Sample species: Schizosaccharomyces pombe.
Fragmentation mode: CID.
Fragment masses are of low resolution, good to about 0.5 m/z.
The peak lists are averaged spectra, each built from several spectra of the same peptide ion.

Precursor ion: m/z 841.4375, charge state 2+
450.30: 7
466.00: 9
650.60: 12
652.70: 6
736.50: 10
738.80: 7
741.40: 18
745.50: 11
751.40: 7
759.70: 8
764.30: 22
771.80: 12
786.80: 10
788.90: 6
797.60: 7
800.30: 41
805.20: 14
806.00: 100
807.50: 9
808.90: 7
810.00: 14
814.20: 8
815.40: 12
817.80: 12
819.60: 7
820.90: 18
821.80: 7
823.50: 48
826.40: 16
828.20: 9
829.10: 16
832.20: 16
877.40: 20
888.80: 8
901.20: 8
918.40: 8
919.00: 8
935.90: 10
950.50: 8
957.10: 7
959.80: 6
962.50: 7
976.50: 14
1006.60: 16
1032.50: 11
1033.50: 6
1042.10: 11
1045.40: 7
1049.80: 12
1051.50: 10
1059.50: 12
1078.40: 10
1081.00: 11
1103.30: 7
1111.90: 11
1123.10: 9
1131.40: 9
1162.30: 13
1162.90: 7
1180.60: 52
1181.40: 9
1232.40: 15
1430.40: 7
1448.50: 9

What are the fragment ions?
450.30 y4
764.30 y7 +NSL
877.40 y8 +I
976.50 y9 +V
1180.60 y11 +GM[Oxidation]
741.40 y14++ +STL
918.40 b9
1032.50 b10 +N
788.90 y15-H2O++
832.20 prec-H2O++
1033.50 b10 M+1
1181.40 y11 M+1

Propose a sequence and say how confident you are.
SLSTLGM[Oxidation]VINSLTDSK
P(correct): 99%

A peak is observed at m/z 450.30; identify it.
At m/z 450.30 the ion is y4, which denotes the last 4 residues (TDSK), charge 1+.

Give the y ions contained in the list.
y4, y7, y8, y9, y11 and y14.